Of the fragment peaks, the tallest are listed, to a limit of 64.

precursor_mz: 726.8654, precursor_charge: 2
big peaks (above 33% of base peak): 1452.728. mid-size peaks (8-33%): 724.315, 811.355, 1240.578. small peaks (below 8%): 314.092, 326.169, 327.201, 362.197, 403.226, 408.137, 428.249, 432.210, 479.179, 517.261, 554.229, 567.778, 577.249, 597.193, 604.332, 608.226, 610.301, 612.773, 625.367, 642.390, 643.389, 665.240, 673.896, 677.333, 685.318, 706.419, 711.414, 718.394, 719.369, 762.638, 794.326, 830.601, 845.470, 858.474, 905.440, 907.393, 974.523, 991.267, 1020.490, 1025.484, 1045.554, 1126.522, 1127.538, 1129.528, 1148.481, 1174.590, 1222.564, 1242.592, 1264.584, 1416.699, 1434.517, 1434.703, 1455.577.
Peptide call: VINTK[+86.0368]SFGGQC[+57.0215]R (confidence 0.90)
Modified residues: hydroxyisobutyrylation on K5 and carbamidomethylation on C11; Bond coverage: 7 of 11; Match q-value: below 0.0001; Source protein: Complement component C7 (C7, D3YXF5); Observed mass: 1451.716 Da
Peak identities: y(5) 577.249, y(6) 724.315, y(7) 811.355, y(8) 1025.484, y(9) 1126.522, y(10) 1240.578, y(11)^2+ 677.333, b(3) 327.201, b(4) 428.249, b(5) 642.390, y(7)-NH3 794.326, y(10)-H2O 1222.564, b(5)-NH3 625.367, b(6)-H2O 711.414, b(7)-H2O 858.474, precursor 1452.728, internal NTK[+86.0368]S 517.261

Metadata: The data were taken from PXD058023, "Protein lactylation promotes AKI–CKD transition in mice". The sample is from Mus musculus. Sample conditions: material: kidney. Digestion protease: trypsin. Measurements were performed with timsTOF Pro as the instrument. Note that fragments of known charge are reported as if singly charged.